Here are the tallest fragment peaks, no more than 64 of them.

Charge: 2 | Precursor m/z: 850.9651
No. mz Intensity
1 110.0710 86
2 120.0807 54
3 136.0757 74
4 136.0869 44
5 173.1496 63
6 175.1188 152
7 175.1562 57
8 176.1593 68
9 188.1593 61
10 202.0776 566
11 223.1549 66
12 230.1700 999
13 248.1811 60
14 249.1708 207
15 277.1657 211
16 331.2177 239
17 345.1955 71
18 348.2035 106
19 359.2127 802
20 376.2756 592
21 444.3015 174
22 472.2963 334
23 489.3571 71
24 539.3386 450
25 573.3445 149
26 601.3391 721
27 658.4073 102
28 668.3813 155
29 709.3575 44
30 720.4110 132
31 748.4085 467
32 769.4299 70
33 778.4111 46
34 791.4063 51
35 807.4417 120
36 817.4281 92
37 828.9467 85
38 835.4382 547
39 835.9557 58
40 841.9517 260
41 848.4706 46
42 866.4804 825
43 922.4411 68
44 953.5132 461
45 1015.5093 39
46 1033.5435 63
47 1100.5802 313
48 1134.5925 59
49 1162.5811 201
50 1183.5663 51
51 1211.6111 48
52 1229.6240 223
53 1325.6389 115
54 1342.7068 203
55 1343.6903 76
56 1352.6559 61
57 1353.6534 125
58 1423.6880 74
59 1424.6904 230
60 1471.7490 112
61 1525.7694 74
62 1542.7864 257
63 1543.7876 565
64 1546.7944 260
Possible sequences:
1. [TMT6plex]-EIEFSPTEYK[TMT6plex]	0.90
Modifications: a TMT 6/10/11-plex tag on the N-terminus and a TMT 6/10/11-plex tag on K10 | Molecular formula: C73[13C]8H123N13[15N]2O24 | Calculated mass: 1699.9074 Da | Precursor mass error: +4.8 ppm | Intensity explained: 68%
Annotation:
ion	m/z
F immonium	120.0807
Y immonium	136.0757
cleaved tag	230.1700
a1	331.2177
b1	359.2127
y1	376.2756
a2	444.3015
b2	472.2963
y2	539.3386
a3	573.3445
b3	601.3391
y3	668.3813
a4	720.4110
b4	748.4085
y4	769.4299
a5	807.4417
b5-H2O	817.4281
b5	835.4382
p-H2O^2+	841.9517
y5-H2O	848.4706
y5	866.4804
y6	953.5132
b7	1033.5435
y7	1100.5802
a8	1134.5925
b8	1162.5811
y8-H2O	1211.6111
y8	1229.6240
b9	1325.6389
y9	1342.7068

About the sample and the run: Origin (species): Chryseobacterium sp. P567. Experimental condition: strain: WX1; material: cells; time: 24 h; medium: doxycycline degradation medium. The enzyme used for digestion was trypsin. Setup: Orbitrap Exploris 480, HCD.